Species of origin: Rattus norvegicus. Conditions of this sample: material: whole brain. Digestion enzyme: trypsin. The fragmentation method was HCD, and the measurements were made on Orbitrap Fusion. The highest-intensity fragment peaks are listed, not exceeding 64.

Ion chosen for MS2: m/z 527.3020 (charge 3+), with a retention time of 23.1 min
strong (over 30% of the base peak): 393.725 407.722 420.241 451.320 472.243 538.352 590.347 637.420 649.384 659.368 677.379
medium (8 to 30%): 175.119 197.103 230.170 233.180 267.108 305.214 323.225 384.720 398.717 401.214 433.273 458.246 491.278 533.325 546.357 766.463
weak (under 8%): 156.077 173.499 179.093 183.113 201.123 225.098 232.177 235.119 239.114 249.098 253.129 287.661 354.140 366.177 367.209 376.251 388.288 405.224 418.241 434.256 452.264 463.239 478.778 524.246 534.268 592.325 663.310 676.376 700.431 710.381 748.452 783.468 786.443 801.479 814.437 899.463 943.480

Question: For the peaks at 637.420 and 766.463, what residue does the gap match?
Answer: Here the gap is 129.043, a match for glutamate (E) with its residue mass of 129.043.

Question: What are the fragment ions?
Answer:
ion	m/z
y1	451.320
y2	538.352
y3	637.420
y4	766.463
y5^2+	452.264
b1	420.241
b2	533.325
b3	590.347
b4	677.379
b5	814.437
b5^2+	407.722
b6	943.480
b6^2+	472.243
y4-H2O	748.452
b4-H2O	659.368
b5-H2O^2+	398.717
b6-H2O^2+	463.239
a4	649.384
a5	786.443
internal SH-CO	197.103
internal SH	225.098
internal HE-CO	239.114
internal HE-H2O	249.098
internal HE	267.108
internal SHE	354.140
internal HEV	366.177
intact tag	305.214

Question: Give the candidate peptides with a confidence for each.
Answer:
  [TMTpro]-DLGSHEVSK[TMTpro] | very high

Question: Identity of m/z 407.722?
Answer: The ion at m/z 407.722 is b5^2+, corresponding to the first 5 residues (DLGSH), charge 2+.

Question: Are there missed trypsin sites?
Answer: Count: 0.

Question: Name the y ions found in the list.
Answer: y1, y2, y3, y4 and y5.